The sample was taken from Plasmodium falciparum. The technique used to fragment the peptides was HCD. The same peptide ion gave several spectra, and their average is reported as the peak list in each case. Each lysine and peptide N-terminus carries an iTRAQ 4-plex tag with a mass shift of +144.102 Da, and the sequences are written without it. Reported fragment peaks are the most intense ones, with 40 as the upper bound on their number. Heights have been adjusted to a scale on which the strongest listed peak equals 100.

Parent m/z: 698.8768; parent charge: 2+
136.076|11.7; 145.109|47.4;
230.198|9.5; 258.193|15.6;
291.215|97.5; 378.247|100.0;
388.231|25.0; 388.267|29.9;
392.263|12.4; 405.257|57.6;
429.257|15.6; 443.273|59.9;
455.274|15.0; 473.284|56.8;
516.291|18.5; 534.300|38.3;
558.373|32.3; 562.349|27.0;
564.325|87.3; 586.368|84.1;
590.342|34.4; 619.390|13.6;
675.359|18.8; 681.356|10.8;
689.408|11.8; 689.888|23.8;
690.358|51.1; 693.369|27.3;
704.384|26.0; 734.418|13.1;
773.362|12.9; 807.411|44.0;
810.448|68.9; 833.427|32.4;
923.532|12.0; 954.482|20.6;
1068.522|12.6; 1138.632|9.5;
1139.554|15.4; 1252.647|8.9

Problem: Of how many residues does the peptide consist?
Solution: 9 residues long.

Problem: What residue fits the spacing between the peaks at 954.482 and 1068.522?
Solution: The residue matching the gap of 114.040 is asparagine (N), residue mass 114.043.

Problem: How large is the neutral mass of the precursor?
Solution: M = (m/z − 1.00728) × 2 = 1395.739 Da.

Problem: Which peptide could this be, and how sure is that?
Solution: LANFNEWSK (high)

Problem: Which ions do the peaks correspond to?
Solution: 145.109 [intact tag], 230.198 [a1+], 258.193 [b1+], 291.215 [y1+], 378.247 [y2+], 443.273 [b3+], 562.349 [a4+], 564.325 [y3+], 590.342 [b4+], 675.359 [y4-H2O+], 690.358 [parent-NH3++], 693.369 [y4+], 704.384 [b5+], 807.411 [y5+], 833.427 [b6+], 954.482 [y6+], 1068.522 [y7+], 1139.554 [y8+]